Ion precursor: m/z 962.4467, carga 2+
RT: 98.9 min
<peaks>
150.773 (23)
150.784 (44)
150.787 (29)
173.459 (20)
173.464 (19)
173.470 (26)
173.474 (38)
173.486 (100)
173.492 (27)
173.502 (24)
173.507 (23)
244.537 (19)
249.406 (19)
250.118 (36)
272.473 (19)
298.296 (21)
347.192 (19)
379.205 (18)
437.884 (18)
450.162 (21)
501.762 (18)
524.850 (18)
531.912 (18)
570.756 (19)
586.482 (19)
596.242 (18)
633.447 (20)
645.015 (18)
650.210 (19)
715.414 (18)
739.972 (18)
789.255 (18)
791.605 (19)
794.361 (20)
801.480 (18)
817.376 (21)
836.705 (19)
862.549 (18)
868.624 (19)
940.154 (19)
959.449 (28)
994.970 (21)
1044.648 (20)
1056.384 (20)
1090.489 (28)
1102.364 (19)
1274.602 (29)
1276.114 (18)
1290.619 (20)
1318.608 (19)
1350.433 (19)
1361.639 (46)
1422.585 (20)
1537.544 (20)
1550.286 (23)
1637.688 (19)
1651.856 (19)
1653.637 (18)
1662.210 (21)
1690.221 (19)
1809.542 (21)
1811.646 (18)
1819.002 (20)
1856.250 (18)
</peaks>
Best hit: NYGDLSALEEEGLDAAEK
Probability correct: 90%
Close rivals: n/a
Calculated mass: 1922.8745 Da | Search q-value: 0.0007 | From protein: PDZ domain-containing protein (CHLRE_01g031100v5, A0A2K3E6S5) | Position in protein: 153-170 | Species: Chlamydomonas reinhardtii | Measured neutral mass: 1922.879 Da | Stretches of unproven order: N1-D4, A7-L8, E9-A15, A16-K18
Interpreted peaks:
250.118 → a2
347.192 → y3
450.162 → b4
817.376 → b8-NH3
1090.489 → y10
1274.602 → y12
1361.639 → y13

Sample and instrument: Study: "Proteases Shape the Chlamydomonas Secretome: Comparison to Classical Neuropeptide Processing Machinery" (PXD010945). Taxonomy: Chlamydomonas reinhardtii. Conditions of this sample: material: soluble secretome of mating gametes; extract: SDS-PAGE gel slice, tryptic digest. Protein cleavage by trypsin. Data acquired on Orbitrap Fusion.